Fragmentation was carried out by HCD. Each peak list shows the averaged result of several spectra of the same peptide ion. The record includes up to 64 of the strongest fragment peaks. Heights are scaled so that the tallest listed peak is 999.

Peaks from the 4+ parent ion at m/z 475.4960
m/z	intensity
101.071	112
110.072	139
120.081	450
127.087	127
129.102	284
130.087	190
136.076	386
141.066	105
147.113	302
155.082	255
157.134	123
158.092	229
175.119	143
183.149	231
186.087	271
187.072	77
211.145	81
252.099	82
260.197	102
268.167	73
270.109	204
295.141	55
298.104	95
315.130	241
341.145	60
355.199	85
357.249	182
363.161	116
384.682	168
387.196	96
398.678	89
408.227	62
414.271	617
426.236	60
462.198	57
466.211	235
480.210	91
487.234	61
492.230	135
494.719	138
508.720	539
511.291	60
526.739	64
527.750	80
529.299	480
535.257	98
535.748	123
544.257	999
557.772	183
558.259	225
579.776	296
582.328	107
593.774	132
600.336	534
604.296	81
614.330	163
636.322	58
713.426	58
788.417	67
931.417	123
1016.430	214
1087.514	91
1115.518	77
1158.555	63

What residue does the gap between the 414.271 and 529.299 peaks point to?
The distance between the peaks is 115.028, which fits the residue mass of aspartate (D), 115.027.

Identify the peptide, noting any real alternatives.
NAEFLQAYGVAIADGPLK plus a sodium ion in place of a proton (+21.982 Da), site not determined (prob. 99%)

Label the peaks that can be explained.
147.113 y1 +K | 260.197 y2 +L | 357.249 y3 +P | 414.271 y4 +G | 529.299 y5 +D | 600.336 y6 +A | 713.426 y7 +I | 186.087 b2 +NA | 1115.518 b10 | 129.102 y1-H2O | 130.087 y1-NH3 | 511.291 y5-H2O | 582.328 y6-H2O | 158.092 a2 | 1087.514 a10 | 268.167 internal-GPL | 270.109 internal-DGP | 341.145 internal-ADGP | 363.161 internal-QAY | 101.071 imm(Q) | 120.081 imm(F) | 136.076 imm(Y)

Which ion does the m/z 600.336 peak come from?
At m/z 600.336 the ion is y6, which denotes the last 6 residues (ADGPLK), charge 1+.